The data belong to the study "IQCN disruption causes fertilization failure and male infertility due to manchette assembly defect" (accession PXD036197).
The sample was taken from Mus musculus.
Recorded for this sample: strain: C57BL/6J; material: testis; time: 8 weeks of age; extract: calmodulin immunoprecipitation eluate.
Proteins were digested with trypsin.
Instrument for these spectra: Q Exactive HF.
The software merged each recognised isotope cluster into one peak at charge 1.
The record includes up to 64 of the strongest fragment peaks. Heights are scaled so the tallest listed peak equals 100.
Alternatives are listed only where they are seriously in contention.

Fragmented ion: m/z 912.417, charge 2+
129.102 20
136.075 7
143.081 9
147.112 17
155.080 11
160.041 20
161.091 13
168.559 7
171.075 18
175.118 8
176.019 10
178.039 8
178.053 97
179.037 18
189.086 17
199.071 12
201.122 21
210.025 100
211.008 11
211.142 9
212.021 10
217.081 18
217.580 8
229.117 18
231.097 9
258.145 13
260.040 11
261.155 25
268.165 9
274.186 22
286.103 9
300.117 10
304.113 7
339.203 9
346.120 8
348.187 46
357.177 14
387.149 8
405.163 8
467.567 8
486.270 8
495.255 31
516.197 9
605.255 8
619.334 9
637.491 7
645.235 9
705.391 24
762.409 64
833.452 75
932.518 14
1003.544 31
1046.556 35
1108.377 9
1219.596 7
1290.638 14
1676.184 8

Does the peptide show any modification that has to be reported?
No, none.

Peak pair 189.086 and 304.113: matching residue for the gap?
The match is aspartate (D): gap 115.027, residue mass 115.027.

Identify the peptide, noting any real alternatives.
STDTEEDNVAGPLFSNK (0.99)

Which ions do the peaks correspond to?
129.102 is y1-H2O, 147.112 is y1, 155.080 is internal GP, 161.091 is a2, 171.075 is b2-H2O, 189.086 is b2, 199.071 is internal TD-H2O, 211.142 is internal PL, 217.081 is internal TD, 231.097 is internal TE, 261.155 is y2, 268.165 is internal GPL, 286.103 is b3-H2O, 304.113 is b3, 339.203 is internal AGPL, 348.187 is y3, 387.149 is b4-H2O, 405.163 is b4, 495.255 is y4, 516.197 is b5-H2O, 645.235 is b6-H2O, 705.391 is y6, 762.409 is y7, 833.452 is y8, 932.518 is y9, 1046.556 is y10, 1290.638 is y12

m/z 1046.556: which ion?
m/z 1046.556 is y10: the last 10 residues (NVAGPLFSNK), charge 1+.

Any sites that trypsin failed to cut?
There are none.

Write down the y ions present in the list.
y1, y2, y3, y4, y6, y7, y8, y9, y10 and y12.